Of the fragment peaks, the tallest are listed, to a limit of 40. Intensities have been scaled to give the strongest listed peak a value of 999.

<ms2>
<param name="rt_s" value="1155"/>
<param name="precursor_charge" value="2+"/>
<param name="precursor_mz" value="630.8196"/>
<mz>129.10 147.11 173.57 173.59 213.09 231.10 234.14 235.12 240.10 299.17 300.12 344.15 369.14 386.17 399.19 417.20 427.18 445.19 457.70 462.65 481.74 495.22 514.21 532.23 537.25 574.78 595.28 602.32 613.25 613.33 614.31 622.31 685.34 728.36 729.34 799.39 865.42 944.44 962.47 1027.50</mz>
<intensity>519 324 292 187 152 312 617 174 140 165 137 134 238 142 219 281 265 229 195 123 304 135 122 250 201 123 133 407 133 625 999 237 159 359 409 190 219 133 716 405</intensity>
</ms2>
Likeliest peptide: LGQPHHELDSK - very strong
Chemical formula: C54H85N17O18; Theoretical neutral mass: 1259.6258 Da; Mass error: -1.0 ppm; Share of listed intensity explained: 42%; Bonds covered: 6 of 10; Specificity: one end was not made by the enzyme
Explained peaks: y1 +K (147.11), y2 +S (234.14), y6 (728.36), y7 +H (865.42), y8 +P (962.47), y8^2 (481.74), b3 +LGQ (299.17), b7 (799.39), b9 +LD (1027.50), y1-H2O (129.10), y8-H2O (944.44), y9-NH3^2 (537.25), p-NH3^2 (622.31), int ELDS (445.19)

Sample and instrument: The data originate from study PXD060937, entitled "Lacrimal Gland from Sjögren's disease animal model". The sample analysed here came from Mus musculus. Lacrimal glands lysed in 8 M urea buffer, sonicated; 200 µg protein digested with trypsin/Lys-C on S-Trap; nanoLC (C18, 120 min gradient) on Orbitrap Fusion, DDA top-20 HCD, label-free quantitation. Enzyme used for proteolysis: trypsin. Note that the data were acquired on Orbitrap Fusion ETD with HCD fragmentation.